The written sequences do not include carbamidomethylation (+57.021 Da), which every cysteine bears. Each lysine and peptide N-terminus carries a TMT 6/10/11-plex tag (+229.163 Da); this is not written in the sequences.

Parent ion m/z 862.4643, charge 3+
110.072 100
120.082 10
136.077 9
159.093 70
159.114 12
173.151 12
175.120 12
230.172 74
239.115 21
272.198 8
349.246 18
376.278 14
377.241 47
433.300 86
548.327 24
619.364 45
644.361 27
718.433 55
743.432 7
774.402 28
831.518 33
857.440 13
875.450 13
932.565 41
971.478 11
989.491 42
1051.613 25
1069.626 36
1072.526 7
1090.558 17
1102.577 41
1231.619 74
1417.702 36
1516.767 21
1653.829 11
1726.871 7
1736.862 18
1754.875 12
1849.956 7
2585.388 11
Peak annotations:
376.278  y1
433.300  y2
548.327  y3
619.364  y4
718.433  y5
831.518  y6
932.565  y7
1069.626  y8
377.241  b1
774.402  b5
875.450  b6
989.491  b7
1102.577  b8
1231.619  b9
1417.702  b10
1516.767  b11
1653.829  b12
1754.875  b13
1051.613  y8-H2O
857.440  b6-H2O
971.478  b7-H2O
1736.862  b13-H2O
1849.956  b14-H2O
349.246  a1
2585.388  p
239.115  HT internal
110.072  H immonium
120.082  F immonium
159.093  W immonium
230.172  tag ion
Best hit: FPGNETNLEWVHTIVADGK
Est. probability: 0.99
Also possible: none
Chemical formula: C112[13C]8H183N27[15N]2O34
Mass error: +0.7 ppm
Intensity explained: 90%
Cleavages seen: 15 of 18
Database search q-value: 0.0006
Precursor neutral mass: 2584.371 Da

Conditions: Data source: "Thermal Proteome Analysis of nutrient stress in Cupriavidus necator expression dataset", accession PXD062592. Material from Cupriavidus necator H16 was analysed. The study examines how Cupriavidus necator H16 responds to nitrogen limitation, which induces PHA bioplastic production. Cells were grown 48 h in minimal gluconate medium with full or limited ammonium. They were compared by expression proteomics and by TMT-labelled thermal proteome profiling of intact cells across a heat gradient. Sample details: strain: H16; material: cells. The digestion used trypsin. Instrument: Q Exactive. These are deconvoluted peaks, so an ion of higher charge, the precursor included, can appear at its 1+ m/z.